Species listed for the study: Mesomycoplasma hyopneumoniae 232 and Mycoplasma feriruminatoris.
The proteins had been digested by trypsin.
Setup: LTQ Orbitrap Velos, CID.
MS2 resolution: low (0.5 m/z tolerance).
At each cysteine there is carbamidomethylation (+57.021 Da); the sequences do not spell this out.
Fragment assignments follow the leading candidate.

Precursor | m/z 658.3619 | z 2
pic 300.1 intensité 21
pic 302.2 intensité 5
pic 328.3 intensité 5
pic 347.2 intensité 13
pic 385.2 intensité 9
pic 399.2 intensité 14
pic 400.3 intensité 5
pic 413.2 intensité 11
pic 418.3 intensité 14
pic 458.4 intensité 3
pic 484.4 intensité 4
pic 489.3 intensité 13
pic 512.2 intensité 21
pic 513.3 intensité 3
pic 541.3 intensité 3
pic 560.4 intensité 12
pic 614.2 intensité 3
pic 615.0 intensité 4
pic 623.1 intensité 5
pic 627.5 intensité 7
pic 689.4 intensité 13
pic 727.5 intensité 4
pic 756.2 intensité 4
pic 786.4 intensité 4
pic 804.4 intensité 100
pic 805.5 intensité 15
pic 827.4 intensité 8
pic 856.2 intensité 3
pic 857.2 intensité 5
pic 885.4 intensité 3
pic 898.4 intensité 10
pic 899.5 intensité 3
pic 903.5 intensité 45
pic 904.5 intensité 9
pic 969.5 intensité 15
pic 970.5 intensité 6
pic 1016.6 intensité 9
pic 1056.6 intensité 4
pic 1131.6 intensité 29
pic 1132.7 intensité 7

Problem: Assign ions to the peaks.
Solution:
m/z 300.1: b3
m/z 347.2: y3
m/z 385.2: a4
m/z 413.2: b4
m/z 418.3: y4
m/z 484.4: a5
m/z 489.3: y5
m/z 512.2: b5
m/z 513.3: b5 M+1
m/z 560.4: y6
m/z 627.5: b6
m/z 689.4: y7
m/z 756.2: b7
m/z 786.4: y8-H2O
m/z 804.4: y8
m/z 805.5: y8 M+1
m/z 827.4: b8
m/z 885.4: y9-H2O
m/z 898.4: b9
m/z 899.5: b9 M+1
m/z 903.5: y9
m/z 904.5: y9 M+1
m/z 969.5: b10
m/z 970.5: b10 M+1
m/z 1016.6: y10
m/z 1056.6: b11
m/z 1131.6: y11
m/z 1132.7: y11 M+1

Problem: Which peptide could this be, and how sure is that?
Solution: AIDLVDEAAASLK
Posterior probability: 0.99

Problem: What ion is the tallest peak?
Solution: The peak at m/z 804.4 belongs to y8, i.e. the last 8 residues (DEAAASLK), charge 1+.

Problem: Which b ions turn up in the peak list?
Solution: b3, b4, b5, b6, b7, b8, b9, b10 and b11.